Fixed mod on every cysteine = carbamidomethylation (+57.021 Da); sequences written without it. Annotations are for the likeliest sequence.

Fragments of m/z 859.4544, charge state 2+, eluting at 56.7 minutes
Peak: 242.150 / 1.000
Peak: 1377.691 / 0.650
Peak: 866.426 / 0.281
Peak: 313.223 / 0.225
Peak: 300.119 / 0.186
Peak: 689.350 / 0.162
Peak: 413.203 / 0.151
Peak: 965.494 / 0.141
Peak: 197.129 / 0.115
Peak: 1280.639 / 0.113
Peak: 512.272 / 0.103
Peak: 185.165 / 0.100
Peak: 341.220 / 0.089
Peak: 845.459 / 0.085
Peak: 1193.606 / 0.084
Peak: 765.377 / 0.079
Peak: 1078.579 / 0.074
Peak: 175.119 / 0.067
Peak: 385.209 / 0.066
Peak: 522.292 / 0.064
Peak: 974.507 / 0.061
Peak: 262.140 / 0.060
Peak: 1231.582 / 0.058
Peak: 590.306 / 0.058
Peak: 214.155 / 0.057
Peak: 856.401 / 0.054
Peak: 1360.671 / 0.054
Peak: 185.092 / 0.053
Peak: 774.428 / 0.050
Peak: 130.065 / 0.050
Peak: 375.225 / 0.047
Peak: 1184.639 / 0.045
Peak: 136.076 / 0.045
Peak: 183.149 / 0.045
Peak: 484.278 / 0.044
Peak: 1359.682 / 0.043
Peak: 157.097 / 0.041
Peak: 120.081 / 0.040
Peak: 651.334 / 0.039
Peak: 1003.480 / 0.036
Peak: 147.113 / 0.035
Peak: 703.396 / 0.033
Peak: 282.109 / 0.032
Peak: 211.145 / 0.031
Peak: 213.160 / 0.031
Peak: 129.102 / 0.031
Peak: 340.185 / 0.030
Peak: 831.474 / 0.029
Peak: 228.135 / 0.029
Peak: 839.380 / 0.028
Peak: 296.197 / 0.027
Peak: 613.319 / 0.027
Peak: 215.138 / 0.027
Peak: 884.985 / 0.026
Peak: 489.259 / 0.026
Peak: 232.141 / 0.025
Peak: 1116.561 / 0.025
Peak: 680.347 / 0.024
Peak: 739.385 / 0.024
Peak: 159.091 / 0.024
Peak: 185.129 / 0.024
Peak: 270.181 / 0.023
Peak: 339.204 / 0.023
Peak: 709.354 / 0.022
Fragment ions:
120.081: immonium F
129.102: y_1-H2O
147.113: y_1
157.097: PS-CO internal
185.092: PS internal
197.129: VP internal
214.155: a_3
242.150: b_3
262.140: y_2
270.181: GLV internal
282.109: PSD-H2O internal
300.119: PSD internal
313.223: a_4
341.220: b_4
375.225: y_3
413.203: PSDL internal
512.272: PSDLV internal
522.292: y_4
613.319: PSDLVT internal
651.334: y_5
680.347: y_12-H2O 2+
689.350: y_12 2+
765.377: y_6
866.426: y_7
965.494: y_8
1078.579: y_9
1193.606: y_10
1280.639: y_11
1359.682: y_12-H2O
1360.671: y_12-NH3
1377.691: y_12
Peptide matches:
* AGLVPSDLVTNEFLDK | 0.99
Modified residues: none; Monoisotopic mass: 1716.8934 Da; Precursor error: +0.5 ppm; Intensity explained: 75%; Backbone bonds with an ion: 13 of 15; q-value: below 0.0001; From protein: SsuA/THI5-like domain-containing protein (FRAAL0148, Q0RUB6); Protein positions: 337-352; Species: Frankia alni; Observed mass: 1716.894 Da; Order taken from the database: A1-L3
Likely also present: LVQGEAGSETSYGDPLEAALTWQR (3+), giving y_1 175.119, b_2 213.160, y_3 489.259, y_4 590.306, y_6 774.428, y_7 845.459, y_8 974.507, y_10 1184.639

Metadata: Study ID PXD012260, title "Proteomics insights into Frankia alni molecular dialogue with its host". The material is from Frankia alni ACN14a. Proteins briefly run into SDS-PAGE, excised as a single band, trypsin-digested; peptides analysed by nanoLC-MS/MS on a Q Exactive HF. Sample conditions: strain: ACN14a. The sample was digested using trypsin.